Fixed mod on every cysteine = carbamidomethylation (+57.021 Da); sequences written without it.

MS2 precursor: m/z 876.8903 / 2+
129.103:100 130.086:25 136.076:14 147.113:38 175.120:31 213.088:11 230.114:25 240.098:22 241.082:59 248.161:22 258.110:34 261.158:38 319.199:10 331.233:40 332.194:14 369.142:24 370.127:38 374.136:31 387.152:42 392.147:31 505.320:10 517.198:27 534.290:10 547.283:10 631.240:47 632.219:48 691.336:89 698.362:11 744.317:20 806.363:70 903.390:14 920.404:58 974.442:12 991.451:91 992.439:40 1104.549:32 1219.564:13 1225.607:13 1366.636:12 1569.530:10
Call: QEEFDIANN(+0.98)GSSQANK
Assignment confidence: high
Modifications: deamidation on N9; Monoisotopic mass: 1751.7598 Da; Precursor error: +3.5 ppm; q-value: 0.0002; Observed mass: 1751.766 Da
Peaks accounted for: y1-H2O at 129.103 | y1-NH3 at 130.086 | y1 at 147.113 | a2 at 230.114 | b2-H2O at 240.098 | b2-NH3 at 241.082 | b2 at 258.110 | y2 at 261.158 | y3 at 332.194 | b3-H2O at 369.142 | b3-NH3 at 370.127 | internal EFD-H2O at 374.136 | b3 at 387.152 | internal EFD at 392.147 | b4-NH3 at 517.198 | y5 at 547.283 | b5-H2O at 631.240 | b5-NH3 at 632.219 | y7 at 691.336 | b6-H2O at 744.317 | y8 at 806.363 | y9-NH3 at 903.390 | y9 at 920.404 | y10 at 991.451 | y11 at 1104.549 | y12 at 1219.564 | y13 at 1366.636

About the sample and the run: Sample source (organism): Mus musculus. Tissue lysed, protein reduced/alkylated, digested (Trypsin/Lys-C on S-traps or LysN in urea), MCX/C18 cleanup; nanoLC C18 on Q Exactive Plus (top10 DDA) or EvoSep One with Orbitrap Fusion (DIA, 16 m/z windows). Digestion enzyme: trypsin. The spectra were recorded with HCD fragmentation.